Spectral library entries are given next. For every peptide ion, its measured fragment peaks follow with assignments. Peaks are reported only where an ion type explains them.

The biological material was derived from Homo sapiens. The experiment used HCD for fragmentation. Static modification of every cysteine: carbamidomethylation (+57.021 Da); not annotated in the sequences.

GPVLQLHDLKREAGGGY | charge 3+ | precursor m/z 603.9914
127.087 388 a2
136.076 263 immonium Y
155.081 644 b2
226.154 185 a3
242.150 122 LQ internal
253.093 93 HD internal
254.149 365 b3
339.238 107 a4
367.232 83 b4
419.213 122 y8^2
475.756 141 y9^2
601.798 443 y11^2
658.340 362 y12^2
709.324 611 y7
713.364 208 y13-18^2
713.858 375 y13-17^2
722.368 253 y13^2
778.910 999 y14^2
828.446 382 y15^2
837.419 185 y8
860.463 141 b8
950.505 192 y9
973.549 103 b9
1065.529 253 y10
1202.591 171 y11
Posterior probability: 98%

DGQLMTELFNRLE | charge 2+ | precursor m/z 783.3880
101.071 451 immonium Q
102.055 125 immonium E
104.053 128 immonium M
120.081 407 immonium F
173.056 209 b2
186.088 102 GQ internal
283.104 191 b3-18
301.114 999 b3
414.197 269 b4
417.245 109 y3
531.293 295 y4
678.360 397 y5
791.441 339 y6
920.484 335 y7
1021.528 876 y8
1134.549 123 y9-18
1152.571 659 y9
1265.669 217 y10
Posterior probability: 99%

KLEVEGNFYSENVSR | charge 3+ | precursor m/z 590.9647
120.082 400 immonium F
136.077 537 immonium Y
175.120 64 y1
189.088 33 SE-28 internal
217.082 42 SE internal
243.136 21 LE internal
262.153 104 y2
331.127 26 SEN internal
353.221 21 b3-18
361.222 71 y3
371.232 30 b3
427.707 21 y7^2
458.238 31 y4-17
470.302 39 b4
475.266 250 y4
586.302 31 y5-18
599.345 55 b5
604.309 209 y5
673.327 42 y6-18
674.312 62 y6-17
691.342 999 y6
753.384 103 b7-17
770.409 282 b7
836.396 55 y7-18
837.386 30 y7-17
854.407 306 y7
889.488 46 a8
899.475 35 b8-18
900.457 67 b8-17
917.480 305 b8
Posterior probability: 99%